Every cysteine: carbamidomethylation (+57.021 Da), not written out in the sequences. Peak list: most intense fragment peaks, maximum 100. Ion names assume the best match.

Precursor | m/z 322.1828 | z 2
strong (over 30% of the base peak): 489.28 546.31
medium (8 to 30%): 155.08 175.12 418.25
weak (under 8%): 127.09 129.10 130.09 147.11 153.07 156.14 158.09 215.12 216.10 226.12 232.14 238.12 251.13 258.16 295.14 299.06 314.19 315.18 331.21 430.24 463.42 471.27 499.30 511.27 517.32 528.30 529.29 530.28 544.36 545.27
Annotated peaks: [(546.31, "y6"), (489.28, "y5"), (418.25, "y4"), (155.08, "b2"), (175.12, "y1"), (127.09, "a2"), (158.09, "y1-NH3"), (226.12, "b3"), (331.21, "y3"), (232.14, "y2"), (215.12, "y2-NH3"), (528.30, "y6-H2O"), (314.19, "y3-NH3"), (295.14, "b4-H2O"), (216.10, "internal-GAS")]
Plausible peptides:
#1 PGASVGR, very high
Explained intensity: 81%
Protein: Myeloid differentiation primary response protein MyD88 (MYD88, Q99836)
Neutral mass: 642.351 Da

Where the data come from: The biological source of the sample is Homo sapiens. Proteins were proteolysed with trypsin. Tandem mass spectra were obtained by HCD.